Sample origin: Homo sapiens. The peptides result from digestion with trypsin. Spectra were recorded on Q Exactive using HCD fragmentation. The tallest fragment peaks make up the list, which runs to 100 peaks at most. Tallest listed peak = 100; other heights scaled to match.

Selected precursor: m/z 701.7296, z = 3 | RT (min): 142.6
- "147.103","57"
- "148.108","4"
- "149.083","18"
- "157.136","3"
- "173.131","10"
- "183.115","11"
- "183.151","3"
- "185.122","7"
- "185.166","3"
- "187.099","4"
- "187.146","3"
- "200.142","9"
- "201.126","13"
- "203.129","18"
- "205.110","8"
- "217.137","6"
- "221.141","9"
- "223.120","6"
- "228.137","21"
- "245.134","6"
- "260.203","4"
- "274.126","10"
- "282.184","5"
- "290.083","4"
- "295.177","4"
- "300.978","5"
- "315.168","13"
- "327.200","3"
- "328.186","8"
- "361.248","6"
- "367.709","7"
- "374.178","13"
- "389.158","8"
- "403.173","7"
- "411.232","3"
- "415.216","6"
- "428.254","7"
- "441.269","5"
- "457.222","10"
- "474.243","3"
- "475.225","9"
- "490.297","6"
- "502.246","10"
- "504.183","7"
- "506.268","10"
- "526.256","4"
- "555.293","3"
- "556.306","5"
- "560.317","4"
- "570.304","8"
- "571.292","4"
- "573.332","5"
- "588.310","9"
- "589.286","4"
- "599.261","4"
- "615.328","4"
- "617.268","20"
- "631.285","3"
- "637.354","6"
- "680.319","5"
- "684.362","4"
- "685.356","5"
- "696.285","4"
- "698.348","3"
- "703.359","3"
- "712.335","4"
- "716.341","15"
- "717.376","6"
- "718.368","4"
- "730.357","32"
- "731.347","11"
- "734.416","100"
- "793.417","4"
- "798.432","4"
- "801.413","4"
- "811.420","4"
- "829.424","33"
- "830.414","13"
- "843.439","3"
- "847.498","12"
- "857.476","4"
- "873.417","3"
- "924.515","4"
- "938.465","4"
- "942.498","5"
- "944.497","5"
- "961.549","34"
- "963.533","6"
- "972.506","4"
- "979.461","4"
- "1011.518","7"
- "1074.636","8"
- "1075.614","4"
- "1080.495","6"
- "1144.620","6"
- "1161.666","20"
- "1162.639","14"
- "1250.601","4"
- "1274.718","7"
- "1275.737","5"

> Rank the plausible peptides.
IC(+57.02)EVDLVISLNIPFETLK (confident, 99%)

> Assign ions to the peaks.
y2 at 260.203, y3 at 361.248, y4 at 490.297, y5 at 637.354, y6 at 734.416, y6++ at 367.709, y7 at 847.498, y8 at 961.549, y9 at 1074.636, y10 at 1161.666, b2 at 274.126, b3 at 403.173, b4 at 502.246, b5 at 617.268, b6 at 730.357, b7 at 829.424, b8 at 942.498, y6-NH3 at 717.376, y10-NH3 at 1144.620, b5-H2O at 599.261, b6-H2O at 712.335, b7-H2O at 811.420, b8-H2O at 924.515, b9-H2O at 1011.518, a4 at 474.243, int SLN at 315.168, int PFE at 374.178, int ISLN at 428.254, int PFET at 475.225, int C(+57.02)EVD at 504.183, int PFETL at 588.310

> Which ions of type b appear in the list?
b2, b3, b4, b5, b6, b7 and b8.

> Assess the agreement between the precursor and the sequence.
The calculated m/z equals 701.7184; accordingly, the error equals +16.0 ppm.

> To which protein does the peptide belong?
Adenylate kinase 4, mitochondrial (AK4, P27144), residues 103 to 120.